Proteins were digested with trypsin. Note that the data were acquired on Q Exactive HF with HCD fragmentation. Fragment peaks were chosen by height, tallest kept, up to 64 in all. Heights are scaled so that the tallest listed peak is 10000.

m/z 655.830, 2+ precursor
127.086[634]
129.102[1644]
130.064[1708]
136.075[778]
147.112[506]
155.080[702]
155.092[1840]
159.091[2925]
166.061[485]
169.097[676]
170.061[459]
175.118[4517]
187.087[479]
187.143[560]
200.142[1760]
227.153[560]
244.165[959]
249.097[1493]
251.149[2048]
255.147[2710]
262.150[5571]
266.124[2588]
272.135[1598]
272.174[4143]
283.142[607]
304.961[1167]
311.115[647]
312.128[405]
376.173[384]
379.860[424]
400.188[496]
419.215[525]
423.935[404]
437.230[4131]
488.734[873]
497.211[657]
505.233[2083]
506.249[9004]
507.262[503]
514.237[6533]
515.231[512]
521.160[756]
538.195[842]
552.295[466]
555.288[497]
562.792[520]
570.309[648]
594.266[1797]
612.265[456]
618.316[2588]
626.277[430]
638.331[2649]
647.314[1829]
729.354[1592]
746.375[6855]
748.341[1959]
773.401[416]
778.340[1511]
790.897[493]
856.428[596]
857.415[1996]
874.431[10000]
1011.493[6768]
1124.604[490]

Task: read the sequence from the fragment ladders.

The precursor appears at m/z 655.830 with charge 2+; its neutral mass is 1309.645 Da.

Reading the y ions from the C-terminus, with water plus a proton (19.018) as the start:
y1 175.118: +156.100 = R
y2 262.150: +87.032 = S
y4 505.233: +243.083 = maybe D + Q, or E + N, or G + W; order not shown
y5 618.316: +113.083 = L/I
y6 746.375: +128.059 = Q
y7 874.431: +128.056 = Q
y8 1011.493: +137.062 = H
End of the y ladder to MH+: 299.16 = maybe L/I + W; order not shown

Sequence with mass gaps: [299.16 Da]HQQL[243.083 Da]SR. L = Leu or Ile.

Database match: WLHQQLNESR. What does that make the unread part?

The gap of 299.16 is WL, calculated 299.163.
The gap of 243.083 is NE, calculated 243.086.
Its calculated mass is 1309.653 Da, and the precursor gives 1309.645.

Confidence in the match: confident, 99%
Fragment assignments: 159.091 = immonium W; 175.118 = y1; 251.149 = LH internal; 262.150 = y2; 266.124 = HQ internal; 272.174 = a2; 419.215 = b3-H2O; 437.230 = b3; 505.233 = y4; 506.249 = y8++; 507.262 = LHQQ internal; 562.792 = y9++; 618.316 = y5; 647.314 = precursor-NH3++; 729.354 = y6-NH3; 746.375 = y6; 856.428 = y7-H2O; 857.415 = y7-NH3; 874.431 = y7; 1011.493 = y8